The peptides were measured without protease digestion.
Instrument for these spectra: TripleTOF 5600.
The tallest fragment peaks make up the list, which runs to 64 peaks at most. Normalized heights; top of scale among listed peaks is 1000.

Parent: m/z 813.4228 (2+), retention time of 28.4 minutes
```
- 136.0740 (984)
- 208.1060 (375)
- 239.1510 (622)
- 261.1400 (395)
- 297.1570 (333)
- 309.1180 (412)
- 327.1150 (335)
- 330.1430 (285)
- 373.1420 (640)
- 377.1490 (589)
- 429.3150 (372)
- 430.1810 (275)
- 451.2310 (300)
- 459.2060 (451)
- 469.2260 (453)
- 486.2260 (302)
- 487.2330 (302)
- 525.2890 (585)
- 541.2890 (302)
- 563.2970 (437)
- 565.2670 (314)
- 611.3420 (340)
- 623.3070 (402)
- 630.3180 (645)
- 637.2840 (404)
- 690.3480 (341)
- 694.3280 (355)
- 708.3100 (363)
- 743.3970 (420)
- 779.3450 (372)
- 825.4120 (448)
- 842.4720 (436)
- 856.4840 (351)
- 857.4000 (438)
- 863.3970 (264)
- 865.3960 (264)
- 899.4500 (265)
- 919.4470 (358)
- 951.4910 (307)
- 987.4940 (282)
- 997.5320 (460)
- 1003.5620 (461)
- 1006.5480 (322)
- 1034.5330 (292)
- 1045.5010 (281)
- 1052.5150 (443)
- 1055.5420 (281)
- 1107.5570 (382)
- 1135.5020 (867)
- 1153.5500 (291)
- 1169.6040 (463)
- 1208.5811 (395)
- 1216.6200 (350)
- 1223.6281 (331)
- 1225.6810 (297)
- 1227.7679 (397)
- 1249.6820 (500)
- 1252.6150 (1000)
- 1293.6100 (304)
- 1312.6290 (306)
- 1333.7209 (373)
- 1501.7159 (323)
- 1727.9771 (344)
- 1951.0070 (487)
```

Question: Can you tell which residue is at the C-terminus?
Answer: Glutamate [E].

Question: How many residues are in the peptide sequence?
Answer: Length: 14 residues.

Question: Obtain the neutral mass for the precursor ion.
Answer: 1624.831 Da, i.e. (m/z − 1.00728) × 2.

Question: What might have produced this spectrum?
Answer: FDNFVADKDTVLLE
Conf.: 0.99

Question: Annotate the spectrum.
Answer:
y2 261.1400
y9 1003.5620
y11 1249.6820
b3 377.1490
b5 623.3070
b6 694.3280
b8++ 469.2260
b9 1052.5150
b10 1153.5500
b11 1252.6150
b8-H2O 919.4470
b10-H2O 1135.5020

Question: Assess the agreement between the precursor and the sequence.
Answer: Calculated m/z: 813.4065; error: +20.0 ppm.